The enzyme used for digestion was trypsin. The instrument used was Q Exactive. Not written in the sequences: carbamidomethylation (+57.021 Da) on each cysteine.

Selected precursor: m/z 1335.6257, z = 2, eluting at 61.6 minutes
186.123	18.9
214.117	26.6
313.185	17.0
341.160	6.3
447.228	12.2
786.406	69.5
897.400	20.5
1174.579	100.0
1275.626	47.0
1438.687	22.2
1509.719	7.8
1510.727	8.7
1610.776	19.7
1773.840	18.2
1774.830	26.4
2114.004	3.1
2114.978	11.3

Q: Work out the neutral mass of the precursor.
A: 2669.237 Da, where the mass equals 2 times (m/z − 1.00728).

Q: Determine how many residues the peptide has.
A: Length: 23 residues.

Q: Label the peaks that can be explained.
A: y4 = 447.228, y7 +PEI = 786.406, y10 +PYQ = 1174.579, y11 +T = 1275.626, y12 +Y = 1438.687, y13 +A = 1509.719, y14 +T = 1610.776, y15 +Y = 1773.840, b2 +NV = 214.117, b3 +V = 313.185, b8 = 897.400, a2 = 186.123, internal PGW = 341.160, y13 M+1 = 1510.727, y15 M+1 = 1774.830

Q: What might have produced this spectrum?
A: NVVEDPGWYTAYTPYQPEISQGR
Confidence: firm, 99%

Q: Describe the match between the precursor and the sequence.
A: Expected m/z 1335.6272; deviation -1.1 ppm.

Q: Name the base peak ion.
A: The ion observed at m/z 1174.579 is y10. It represents the last 10 residues (PYQPEISQGR), charge 1+.

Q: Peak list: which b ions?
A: b2, b3 and b8.